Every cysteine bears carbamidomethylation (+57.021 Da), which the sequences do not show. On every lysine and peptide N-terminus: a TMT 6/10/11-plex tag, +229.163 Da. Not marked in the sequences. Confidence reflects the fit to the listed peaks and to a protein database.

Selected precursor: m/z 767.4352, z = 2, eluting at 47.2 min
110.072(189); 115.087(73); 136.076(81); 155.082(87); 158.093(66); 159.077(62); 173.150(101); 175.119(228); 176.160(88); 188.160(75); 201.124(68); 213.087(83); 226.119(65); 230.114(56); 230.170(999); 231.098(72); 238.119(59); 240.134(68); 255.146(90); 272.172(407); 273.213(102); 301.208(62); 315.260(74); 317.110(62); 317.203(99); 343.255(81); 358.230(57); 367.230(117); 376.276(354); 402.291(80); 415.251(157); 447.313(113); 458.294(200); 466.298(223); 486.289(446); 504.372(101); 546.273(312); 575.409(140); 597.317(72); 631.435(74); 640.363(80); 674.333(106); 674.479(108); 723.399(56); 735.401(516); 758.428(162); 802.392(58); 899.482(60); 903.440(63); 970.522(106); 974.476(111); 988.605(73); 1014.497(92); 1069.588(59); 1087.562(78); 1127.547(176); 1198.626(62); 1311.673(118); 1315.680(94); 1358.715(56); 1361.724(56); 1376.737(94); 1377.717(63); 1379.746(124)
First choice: SNDQQTALAK - high, 99%
Mods: only the fixed ones
Formula: C59[13C]8H114N16[15N]2O22
Bond coverage: 8 of 9
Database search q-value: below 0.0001
Stretches of unproven order: N2-D3
Assigned peaks:
110.072(189) = unknown; 115.087(73) = unknown; 136.076(81) = unknown; 155.082(87) = unknown; 158.093(66) = unknown; 159.077(62) = unknown; 173.150(101) = unknown; 175.119(228) = unknown; 176.160(88) = unknown; 188.160(75) = unknown; 201.124(68) = unknown; 213.087(83) = unknown; 226.119(65) = unknown; 230.114(56) = unknown; 230.170(999) = intact tag; 231.098(72) = unknown; 238.119(59) = unknown; 240.134(68) = unknown; 255.146(90) = unknown; 272.172(407) = unknown; 273.213(102) = unknown; 301.208(62) = unknown; 315.260(74) = unknown; 317.110(62) = unknown; 317.203(99) = b1; 343.255(81) = unknown; 358.230(57) = y5-NH3(2+); 367.230(117) = unknown; 376.276(354) = y1; 402.291(80) = unknown; 415.251(157) = unknown; 447.313(113) = y2; 458.294(200) = unknown; 466.298(223) = unknown; 486.289(446) = y7-NH3(2+); 504.372(101) = unknown; 546.273(312) = b3; 575.409(140) = unknown; 597.317(72) = unknown; 631.435(74) = y4; 640.363(80) = unknown; 674.333(106) = b4; 674.479(108) = unknown; 723.399(56) = unknown; 735.401(516) = unknown; 758.428(162) = prec-H2O(2+); 802.392(58) = b5; 899.482(60) = unknown; 903.440(63) = b6; 970.522(106) = unknown; 974.476(111) = b7; 988.605(73) = y7; 1014.497(92) = unknown; 1069.588(59) = unknown; 1087.562(78) = b8; 1127.547(176) = unknown; 1198.626(62) = unknown; 1311.673(118) = unknown; 1315.680(94) = unknown; 1358.715(56) = unknown; 1361.724(56) = unknown; 1376.737(94) = unknown; 1377.717(63) = unknown; 1379.746(124) = unknown

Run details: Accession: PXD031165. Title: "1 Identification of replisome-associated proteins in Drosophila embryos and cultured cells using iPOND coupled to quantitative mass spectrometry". organism=Drosophila melanogaster. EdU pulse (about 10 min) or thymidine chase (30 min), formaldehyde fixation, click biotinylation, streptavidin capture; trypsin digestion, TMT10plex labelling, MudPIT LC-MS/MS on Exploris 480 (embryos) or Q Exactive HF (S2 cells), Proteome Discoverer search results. Experimental condition: extract: iPOND streptavidin pull-down of EdU-labelled nascent chromatin; multiplexed conditions: EdU pulse and thymidine chase replicates. Proteolysis was carried out with trypsin. Precursors were fragmented using HCD.